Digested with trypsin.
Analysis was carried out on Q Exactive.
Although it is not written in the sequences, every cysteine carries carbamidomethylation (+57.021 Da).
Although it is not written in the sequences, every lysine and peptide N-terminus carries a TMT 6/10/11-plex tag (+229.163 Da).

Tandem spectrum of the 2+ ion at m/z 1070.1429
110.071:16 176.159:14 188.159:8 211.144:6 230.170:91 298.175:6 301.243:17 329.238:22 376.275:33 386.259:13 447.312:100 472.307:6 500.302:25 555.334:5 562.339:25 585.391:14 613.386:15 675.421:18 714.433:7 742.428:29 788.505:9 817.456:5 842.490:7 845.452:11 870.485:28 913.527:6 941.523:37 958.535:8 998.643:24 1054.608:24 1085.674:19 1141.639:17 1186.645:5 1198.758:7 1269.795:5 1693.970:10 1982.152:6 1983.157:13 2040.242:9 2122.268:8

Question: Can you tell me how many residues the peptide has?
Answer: A total of 16 residues.

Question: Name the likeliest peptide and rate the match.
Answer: VGNLEQAISPLIIDAK
Posterior probability: 0.99

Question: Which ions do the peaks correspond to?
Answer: 211.144 internal PL, 230.170 cleaved tag, 298.175 internal ISP, 301.243 a1, 329.238 b1, 376.275 y1, 386.259 b2, 447.312 y2, 472.307 a3, 500.302 b3, 562.339 y3, 585.391 a4, 613.386 b4, 675.421 y4, 714.433 a5, 742.428 b5, 788.505 y5, 842.490 a6, 870.485 b6, 913.527 a7, 941.523 b7, 998.643 y7, 1054.608 b8, 1085.674 y8, 1141.639 b9, 1198.758 y9, 1269.795 y10